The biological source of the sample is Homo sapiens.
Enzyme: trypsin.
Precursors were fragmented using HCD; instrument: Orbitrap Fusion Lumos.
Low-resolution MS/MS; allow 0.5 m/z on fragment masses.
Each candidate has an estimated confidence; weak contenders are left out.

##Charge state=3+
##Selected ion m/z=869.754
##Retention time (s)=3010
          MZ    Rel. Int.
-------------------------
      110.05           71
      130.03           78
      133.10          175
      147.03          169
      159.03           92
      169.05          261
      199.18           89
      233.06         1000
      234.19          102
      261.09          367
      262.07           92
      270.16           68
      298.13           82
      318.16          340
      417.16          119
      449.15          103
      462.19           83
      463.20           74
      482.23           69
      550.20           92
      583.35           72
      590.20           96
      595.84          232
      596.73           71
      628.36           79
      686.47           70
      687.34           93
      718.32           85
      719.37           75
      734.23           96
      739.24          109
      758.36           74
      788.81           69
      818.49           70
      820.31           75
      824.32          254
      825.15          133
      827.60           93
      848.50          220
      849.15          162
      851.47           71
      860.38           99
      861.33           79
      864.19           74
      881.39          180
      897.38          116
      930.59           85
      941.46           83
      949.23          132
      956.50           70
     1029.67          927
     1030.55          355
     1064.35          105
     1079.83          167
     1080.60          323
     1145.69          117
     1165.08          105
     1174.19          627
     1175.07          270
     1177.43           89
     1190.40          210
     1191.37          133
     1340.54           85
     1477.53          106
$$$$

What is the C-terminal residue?
K (lysine).

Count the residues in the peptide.
It has 22 residues.

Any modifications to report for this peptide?
Yep: oxidation on M1.

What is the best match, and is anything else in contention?
1. M[Oxidation]IGMTPTVIAVHYLDETEQWEK | 0.99

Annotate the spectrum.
{"y_1": 147.03, "y_3": 462.19, "y_4": 590.20, "y_6": 820.31, "y_7": 949.23, "y_8": 1064.35, "y_9": 1177.43, "y_10": 1340.54, "y_11": 1477.53, "y_11(2+)": 739.24, "y_12(2+)": 788.81, "y_13(2+)": 824.32, "y_14(2+)": 881.39, "y_15(2+)": 930.59, "y_17(2+)": 1029.67, "y_18(2+)": 1079.83, "y_19(2+)": 1145.69, "y_20(2+)": 1174.19, "b_2": 261.09, "b_3": 318.16, "b_4": 449.15, "b_5": 550.20, "y_1-NH3": 130.03, "y_20-H2O(2+)": 1165.08, "a_2": 233.06, "immonium H": 110.05, "immonium W": 159.03}

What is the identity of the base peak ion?
The annotation at m/z 233.06 is a_2, which stands for the first 2 residues (MI), charge 1+, minus CO.